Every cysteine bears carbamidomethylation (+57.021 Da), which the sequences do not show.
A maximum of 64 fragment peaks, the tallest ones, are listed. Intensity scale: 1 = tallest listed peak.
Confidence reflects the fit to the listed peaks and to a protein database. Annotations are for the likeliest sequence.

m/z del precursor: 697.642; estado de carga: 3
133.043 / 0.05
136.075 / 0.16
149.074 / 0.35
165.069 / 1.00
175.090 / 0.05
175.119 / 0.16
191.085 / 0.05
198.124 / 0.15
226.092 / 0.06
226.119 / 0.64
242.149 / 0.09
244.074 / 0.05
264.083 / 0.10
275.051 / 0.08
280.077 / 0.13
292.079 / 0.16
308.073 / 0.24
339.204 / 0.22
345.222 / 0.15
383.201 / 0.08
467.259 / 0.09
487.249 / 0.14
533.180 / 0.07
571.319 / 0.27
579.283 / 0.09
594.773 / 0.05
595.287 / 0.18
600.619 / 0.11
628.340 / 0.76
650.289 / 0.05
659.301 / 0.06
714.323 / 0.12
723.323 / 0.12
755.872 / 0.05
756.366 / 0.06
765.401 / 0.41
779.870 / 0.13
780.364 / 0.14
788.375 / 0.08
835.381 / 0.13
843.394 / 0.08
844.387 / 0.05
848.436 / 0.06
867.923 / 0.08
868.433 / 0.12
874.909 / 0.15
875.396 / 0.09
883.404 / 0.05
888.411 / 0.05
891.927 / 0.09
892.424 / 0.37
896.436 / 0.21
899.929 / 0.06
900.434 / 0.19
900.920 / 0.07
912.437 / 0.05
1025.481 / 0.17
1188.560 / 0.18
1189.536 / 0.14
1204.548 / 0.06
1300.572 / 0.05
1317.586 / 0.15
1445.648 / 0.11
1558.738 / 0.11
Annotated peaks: 175.119 y1 +R, 345.222 y3 +GL, 571.319 y5 +PE, 628.340 y6 +G, 765.401 y7 +H, 383.201 y7 2+, 896.436 y8 +M, 1025.481 y9 +E, 1188.560 y10 +Y, 594.773 y10 2+, 1317.586 y11 +Q(+0.98), 659.301 y11 2+, 1445.648 y12 +Q, 723.323 y12 2+, 1558.738 y13 +L, 779.870 y13 2+, 892.424 y15 2+ +PQ, 595.287 y15 3+, 308.073 b2 +M(+15.99)C, 533.180 b4 +PQ, 1300.572 y11-NH3, 650.289 y11-H2O 2+, 714.323 y12-H2O 2+, 835.381 y14-NH3 2+, 883.404 y15-H2O 2+, 244.074 b2-CH4SO, 280.077 a2, 198.124 PQ-CO internal, 226.119 PQ internal, 242.149 QL internal, 339.204 PQL internal, 467.259 PQLQ internal, 133.043 immonium C(cam), 136.075 immonium Y
Best hit: M(+15.99)CPQLQQ(+0.98)YEMHGPEGLR
Estimated confidence: 95%
Formula: C87H135N25O29S3
Explained intensity: 61%
Bonds covered: 12 of 16
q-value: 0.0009
Protein: Alpha-2-macroglobulin (A2M, P01023)
Location: 688-704
Observed mass: 2089.904 Da
Stretches of unproven order: M1-C2, P3-Q4, P13-E14, G15-L16

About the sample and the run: Sample: Homo sapiens. Experimental condition: material: L-PRF conditioned medium; extract: conditioned medium, 3 kDa ultrafiltration. Proteins were proteolysed with trypsin. Fragmentation: HCD; instrument: LTQ Orbitrap Elite.